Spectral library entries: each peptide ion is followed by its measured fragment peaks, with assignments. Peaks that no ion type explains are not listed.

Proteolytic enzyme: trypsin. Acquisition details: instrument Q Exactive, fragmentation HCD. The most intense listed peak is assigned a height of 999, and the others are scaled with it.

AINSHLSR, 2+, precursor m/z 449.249
110.072 128 imm. H
157.134 849 a2
175.119 299 y1
185.128 205 b2
228.135 43 int IN
256.650 69 y4++
262.152 95 y2
299.172 44 b3
300.167 46 y5++
339.140 62 int NSH
348.183 38 y6-H2O++
348.676 74 y6-NH3++
357.185 152 y6++
375.235 197 y3
413.728 60 y7++
440.736 35 p-NH3++
512.294 193 y4
599.326 294 y5
695.365 43 y6-H2O
696.348 154 y6-NH3
713.369 999 y6
Est. probability: 99%

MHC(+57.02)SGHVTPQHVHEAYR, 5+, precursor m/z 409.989
101.072 44 imm. Q
102.055 116 imm. E
104.053 158 imm. M
110.072 999 imm. H
112.087 65 imm. R-NH3
136.076 176 imm. Y
158.092 43 y1-NH3
173.128 169 int VT-CO
175.119 322 y1
201.123 77 int VT
209.140 94 int HV-CO
226.118 68 int PQ
237.135 105 int HV
269.106 158 b2
338.177 147 y2
355.630 73 b6++
379.523 47 y9+++
379.859 50 y9+++ isotope
383.780 50 y16^5
442.150 78 int HC(+57.02)SG
455.685 78 b8++
511.747 81 y8-NH3++
538.262 180 y4
568.783 139 y9++
619.305 66 y10++
675.319 318 y5
710.247 45 b6
774.385 112 y6
911.439 62 y7
Est. probability: 99%

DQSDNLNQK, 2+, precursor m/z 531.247
101.071 76 imm. Q
129.103 330 y1-H2O
130.086 95 y1-NH3
147.113 312 y1
216.098 159 a2
226.082 260 b2-H2O
227.066 317 b2-NH3
244.093 515 b2
257.161 90 y2-H2O
258.146 225 y2-NH3
275.171 178 y2
317.109 114 int SDN
372.190 114 y3-NH3
389.213 357 y3
502.300 172 y4
616.338 298 y5
731.366 255 y6
801.375 151 y7-NH3
818.403 999 y7
Est. probability: 99%